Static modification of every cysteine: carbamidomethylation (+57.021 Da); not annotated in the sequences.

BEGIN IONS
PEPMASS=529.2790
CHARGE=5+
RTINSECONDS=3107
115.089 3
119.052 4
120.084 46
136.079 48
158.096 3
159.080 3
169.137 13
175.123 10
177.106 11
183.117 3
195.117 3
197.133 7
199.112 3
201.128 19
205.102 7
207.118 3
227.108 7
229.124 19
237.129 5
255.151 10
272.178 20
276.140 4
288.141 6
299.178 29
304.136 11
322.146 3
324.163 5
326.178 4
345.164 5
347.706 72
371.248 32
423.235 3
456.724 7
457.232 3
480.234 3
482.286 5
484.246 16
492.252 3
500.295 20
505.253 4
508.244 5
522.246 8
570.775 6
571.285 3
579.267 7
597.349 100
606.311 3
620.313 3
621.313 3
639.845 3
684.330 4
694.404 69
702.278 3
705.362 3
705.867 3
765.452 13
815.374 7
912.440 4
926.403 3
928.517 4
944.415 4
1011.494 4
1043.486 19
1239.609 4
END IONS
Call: VKLN[+0.9840]DGHFMPVLGFGTYAPPEVPR
Reliability: tentative, 60%
Other candidates: none
Peak labels: 120.084 (F immonium) | 456.724 (b8 2+) | 522.246 (b9 2+) | 570.775 (b10 2+) | 620.313 (b11 2+) | 705.362 (b13 2+) | 705.867 (b13 2+ isotope) | 912.440 (b8) | 1043.486 (b9) | 1239.609 (b11)

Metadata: The biological source of the sample is Homo sapiens. Fragmentation = HCD.